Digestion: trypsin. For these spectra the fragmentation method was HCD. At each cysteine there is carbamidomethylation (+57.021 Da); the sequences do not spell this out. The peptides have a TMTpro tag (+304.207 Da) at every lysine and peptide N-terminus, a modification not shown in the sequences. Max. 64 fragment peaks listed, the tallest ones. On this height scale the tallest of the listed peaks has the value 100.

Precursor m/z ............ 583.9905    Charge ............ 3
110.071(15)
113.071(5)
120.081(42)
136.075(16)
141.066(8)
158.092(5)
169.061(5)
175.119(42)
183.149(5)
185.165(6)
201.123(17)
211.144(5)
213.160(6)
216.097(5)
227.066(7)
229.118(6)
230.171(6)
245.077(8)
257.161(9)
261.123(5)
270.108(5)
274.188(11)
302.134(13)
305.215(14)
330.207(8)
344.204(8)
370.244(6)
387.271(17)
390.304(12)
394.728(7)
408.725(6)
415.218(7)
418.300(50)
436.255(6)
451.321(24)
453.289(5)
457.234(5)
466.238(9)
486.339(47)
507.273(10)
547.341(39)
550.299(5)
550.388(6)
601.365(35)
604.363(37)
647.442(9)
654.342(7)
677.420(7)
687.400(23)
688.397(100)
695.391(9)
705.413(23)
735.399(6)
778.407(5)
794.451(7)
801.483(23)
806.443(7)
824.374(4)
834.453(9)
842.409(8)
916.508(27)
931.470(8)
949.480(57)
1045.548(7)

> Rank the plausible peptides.
1. LEGTEDLSDVLVR | 99%

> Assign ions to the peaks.
y1 +R (175.119), y2 +V (274.188), y3 +L (387.271), y4 +V (486.339), y5 +D (601.365), y6 +S (688.397), y7 +L (801.483), y8 +D (916.508), y9 +E (1045.548), b1 +L (418.300), b2 +E (547.341), b3 +G (604.363), b4 +T (705.413), b5 +E (834.453), b6 +D (949.480), y1-NH3 (158.092), y2-NH3 (257.161), y3-NH3 (370.244), b4-H2O (687.400), b6-H2O (931.470), a1 (390.304), a4 (677.420), internal VL-CO (185.165), internal LS (201.123), internal VL (213.160), internal ED-H2O (227.066), internal DL (229.118), internal ED (245.077), internal SDV (302.134), internal LSDV (415.218), intact tag (305.215)

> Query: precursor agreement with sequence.
The deviation from the calculated m/z of 583.9900 is +0.9 ppm.